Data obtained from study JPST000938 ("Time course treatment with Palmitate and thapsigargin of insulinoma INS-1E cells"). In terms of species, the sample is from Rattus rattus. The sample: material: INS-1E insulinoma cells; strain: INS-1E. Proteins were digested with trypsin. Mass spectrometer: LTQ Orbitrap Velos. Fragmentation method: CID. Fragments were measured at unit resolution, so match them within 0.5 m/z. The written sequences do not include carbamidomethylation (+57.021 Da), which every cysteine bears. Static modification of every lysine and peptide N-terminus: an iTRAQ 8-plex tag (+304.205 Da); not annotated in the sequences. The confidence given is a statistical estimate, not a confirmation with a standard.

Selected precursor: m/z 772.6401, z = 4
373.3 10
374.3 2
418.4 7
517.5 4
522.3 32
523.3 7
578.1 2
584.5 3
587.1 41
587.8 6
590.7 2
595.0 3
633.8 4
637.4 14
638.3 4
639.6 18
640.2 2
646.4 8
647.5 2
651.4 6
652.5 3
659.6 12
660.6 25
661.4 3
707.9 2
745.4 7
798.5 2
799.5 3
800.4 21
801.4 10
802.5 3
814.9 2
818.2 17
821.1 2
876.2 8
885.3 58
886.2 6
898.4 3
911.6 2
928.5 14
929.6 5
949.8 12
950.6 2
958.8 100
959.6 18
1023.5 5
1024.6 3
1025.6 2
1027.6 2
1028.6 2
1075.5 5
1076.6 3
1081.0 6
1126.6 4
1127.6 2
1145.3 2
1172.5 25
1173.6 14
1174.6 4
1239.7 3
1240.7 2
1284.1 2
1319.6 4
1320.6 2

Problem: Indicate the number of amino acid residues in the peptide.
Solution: Length: 23 residues.

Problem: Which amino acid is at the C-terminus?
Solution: The residue is arginine (R).

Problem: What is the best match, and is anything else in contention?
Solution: LVEVGTEREPEPQFPFQYDPSYR
Probability: 99%

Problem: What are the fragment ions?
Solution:
ion	m/z
b4++	373.3
b1	418.4
b2	517.5
y4	522.3
y4 iso1	523.3
y9++	587.1
b8++	595.0
y5	637.4
y5 iso1	638.3
b3	646.4
b3 iso1	647.5
b9++	659.6
y10++	660.6
b4	745.4
y6	800.4
y6 iso1	801.4
b13-H2O++	876.2
b13++	885.3
y7	928.5
y7 iso1	929.6
y15++	950.6
b14++	958.8
y8	1075.5
y8 iso1	1076.6
y9	1172.5
y9 iso1	1173.6
y10	1319.6
y10 iso1	1320.6